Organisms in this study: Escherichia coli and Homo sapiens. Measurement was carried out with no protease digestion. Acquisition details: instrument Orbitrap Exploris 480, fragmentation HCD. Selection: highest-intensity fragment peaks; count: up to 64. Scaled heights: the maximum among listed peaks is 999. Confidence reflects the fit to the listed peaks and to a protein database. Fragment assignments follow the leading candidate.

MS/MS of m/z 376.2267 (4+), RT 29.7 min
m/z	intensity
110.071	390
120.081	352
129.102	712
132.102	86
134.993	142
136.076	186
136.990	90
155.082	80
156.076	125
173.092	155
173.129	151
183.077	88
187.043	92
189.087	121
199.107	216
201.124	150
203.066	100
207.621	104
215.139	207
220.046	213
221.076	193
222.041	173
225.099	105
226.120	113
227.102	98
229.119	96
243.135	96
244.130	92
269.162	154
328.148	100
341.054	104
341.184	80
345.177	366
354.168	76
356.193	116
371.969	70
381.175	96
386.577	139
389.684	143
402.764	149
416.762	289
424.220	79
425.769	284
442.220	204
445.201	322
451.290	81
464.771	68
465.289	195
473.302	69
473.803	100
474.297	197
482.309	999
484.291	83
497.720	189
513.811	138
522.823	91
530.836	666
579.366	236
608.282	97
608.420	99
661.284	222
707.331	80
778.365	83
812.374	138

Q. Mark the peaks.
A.
132.10 y1
269.16 y2
356.19 y3
484.29 y4
482.31 y8++
530.84 y9++
579.37 y10++
386.58 y10+++
244.13 b2
345.18 b3
173.09 b3++
473.30 y8-H2O++
473.80 y8-NH3++
226.12 b2-H2O
227.10 b2-NH3
328.15 b3-NH3
424.22 b4-H2O
371.97 precursor-NH3++++
110.07 imm H

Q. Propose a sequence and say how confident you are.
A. KDTPPPRLIKSHL, 99%

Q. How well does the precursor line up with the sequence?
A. That is an error of 0.0 ppm, since the calculated m/z is 376.2267.

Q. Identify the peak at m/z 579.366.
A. Peak m/z 579.366 -> y10++: the last 10 residues (PPPRLIKSHL), charge 2+.

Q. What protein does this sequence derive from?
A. Sulfotransferase 1A3 (SULT1A3, P0DMM9, Homo sapiens), residues 97 to 109.

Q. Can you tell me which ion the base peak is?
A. That peak, m/z 482.309, is y8++: the last 8 residues (PRLIKSHL), charge 2+.